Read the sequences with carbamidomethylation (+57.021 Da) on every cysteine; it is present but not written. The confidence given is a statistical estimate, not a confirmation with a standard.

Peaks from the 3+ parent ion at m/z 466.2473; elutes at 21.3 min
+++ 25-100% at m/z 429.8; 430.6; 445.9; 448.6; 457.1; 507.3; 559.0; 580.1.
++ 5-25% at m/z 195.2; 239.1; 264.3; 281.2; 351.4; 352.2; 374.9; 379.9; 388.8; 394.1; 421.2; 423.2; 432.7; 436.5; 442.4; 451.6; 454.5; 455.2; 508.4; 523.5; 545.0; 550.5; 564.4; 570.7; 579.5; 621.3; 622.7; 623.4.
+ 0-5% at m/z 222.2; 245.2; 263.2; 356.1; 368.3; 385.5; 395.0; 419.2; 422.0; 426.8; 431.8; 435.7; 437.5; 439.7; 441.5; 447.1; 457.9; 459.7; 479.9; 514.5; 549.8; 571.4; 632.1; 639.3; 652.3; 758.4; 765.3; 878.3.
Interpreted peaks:
y2+ 281.2
y4+ 507.3
y5+ 621.3
y7++ 423.2
y8++ 479.9
y9++ 523.5
y10++ 580.1
y11+++ 432.7
b2+ 239.1
b7++ 388.8
b8++ 445.9
b10++ 559.0
b11++ 622.7
y2-H2O+ 263.2
y2-NH3+ 264.3
b4-H2O+ 421.2
y6++ or b7-H2O++ 379.9
y4+ M+1 508.4
Top hit: THLSLSHNPEQK[Label:13C(6)] (0.99)
Chemical formula: C53[13C]6H95N19O20
Explained intensity: 51%
Cleavages seen: 9 of 11
Measured neutral mass: 1395.720 Da
Order taken from the database: S6-H7, P9-E10

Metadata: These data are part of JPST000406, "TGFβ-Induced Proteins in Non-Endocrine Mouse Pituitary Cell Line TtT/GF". The sample is from Mus musculus. Recorded for this sample: strain: TtT/GF; material: cultured cells; silac mix: vehicle (light) and SB431542 TGFβ receptor I inhibitor (heavy); fraction: fraction 14. Digestion enzyme: trypsin. Acquired on LTQ Orbitrap. Expect fragment mass errors of up to 0.5 m/z.